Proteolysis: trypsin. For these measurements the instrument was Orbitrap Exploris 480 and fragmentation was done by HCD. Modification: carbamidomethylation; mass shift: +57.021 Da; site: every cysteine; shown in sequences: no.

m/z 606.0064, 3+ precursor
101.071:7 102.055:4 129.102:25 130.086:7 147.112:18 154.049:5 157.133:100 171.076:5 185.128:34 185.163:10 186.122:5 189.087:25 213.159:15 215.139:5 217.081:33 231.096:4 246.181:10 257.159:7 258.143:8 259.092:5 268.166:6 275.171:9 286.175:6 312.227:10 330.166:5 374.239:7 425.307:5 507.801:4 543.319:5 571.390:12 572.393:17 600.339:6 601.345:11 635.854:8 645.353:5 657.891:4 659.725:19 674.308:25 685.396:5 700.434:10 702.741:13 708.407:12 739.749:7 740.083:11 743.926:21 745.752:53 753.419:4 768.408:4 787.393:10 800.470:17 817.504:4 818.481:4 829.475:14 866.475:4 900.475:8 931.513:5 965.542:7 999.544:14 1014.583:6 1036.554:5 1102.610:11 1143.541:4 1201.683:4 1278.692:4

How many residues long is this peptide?
Number of residues: 17.

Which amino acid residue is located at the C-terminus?
Lysine (K).

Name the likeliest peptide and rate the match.
SEIATLVTDKIVNADVK
Match probability: 0.99

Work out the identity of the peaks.
y1 +K 147.112; y2 +V 246.181; y6 645.353; y10 1102.610; y11 +V 1201.683; y11++ 601.345; y12++ +L 657.891; y13++ +T 708.407; y14++ +A 743.926; y15++ +I 800.470; b2 +SE 217.081; b3 +I 330.166; y1-H2O 129.102; y1-NH3 130.086; a2 189.087; internal IAT-H2O 268.166; internal IAT 286.175; immonium E 102.055

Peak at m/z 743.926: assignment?
The ion at m/z 743.926 is y14++, corresponding to the last 14 residues (ATLVTDKIVNADVK), charge 2+.

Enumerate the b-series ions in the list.
b2 and b3.

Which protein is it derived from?
ATP synthase, subunit E (HMPREF2531_02779, A0A139LAM7, Bacteroides intestinalis), residues 81 to 97 (not unique: other genes encoding it, 1).